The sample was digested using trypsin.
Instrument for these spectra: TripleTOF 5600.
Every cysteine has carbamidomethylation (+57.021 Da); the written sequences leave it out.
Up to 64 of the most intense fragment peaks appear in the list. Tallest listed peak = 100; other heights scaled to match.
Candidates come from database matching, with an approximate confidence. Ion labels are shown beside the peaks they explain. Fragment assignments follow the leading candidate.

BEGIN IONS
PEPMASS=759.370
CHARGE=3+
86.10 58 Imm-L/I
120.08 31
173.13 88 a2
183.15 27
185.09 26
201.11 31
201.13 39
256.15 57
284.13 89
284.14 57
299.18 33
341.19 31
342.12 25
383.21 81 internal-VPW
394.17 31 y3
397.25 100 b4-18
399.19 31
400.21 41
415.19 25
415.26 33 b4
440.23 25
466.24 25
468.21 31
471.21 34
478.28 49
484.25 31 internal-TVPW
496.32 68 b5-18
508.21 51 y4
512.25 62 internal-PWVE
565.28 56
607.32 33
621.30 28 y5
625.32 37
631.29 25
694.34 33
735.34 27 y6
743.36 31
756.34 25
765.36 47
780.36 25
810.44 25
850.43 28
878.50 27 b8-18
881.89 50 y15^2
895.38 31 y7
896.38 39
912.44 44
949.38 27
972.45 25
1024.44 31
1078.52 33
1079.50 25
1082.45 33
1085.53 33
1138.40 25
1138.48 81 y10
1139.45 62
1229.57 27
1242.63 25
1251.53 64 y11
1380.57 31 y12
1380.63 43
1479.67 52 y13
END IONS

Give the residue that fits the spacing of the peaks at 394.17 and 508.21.
Observed 114.04, residue mass 114.04, matched to asparagine (N).

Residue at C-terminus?
Lysine, symbol K.

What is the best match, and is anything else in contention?
SILTVPWVELGGECNINCSK
Match confidence: very strong

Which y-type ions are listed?
y3, y4, y5, y6, y7, y10, y11, y12, y13 and y15.

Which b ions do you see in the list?
b4.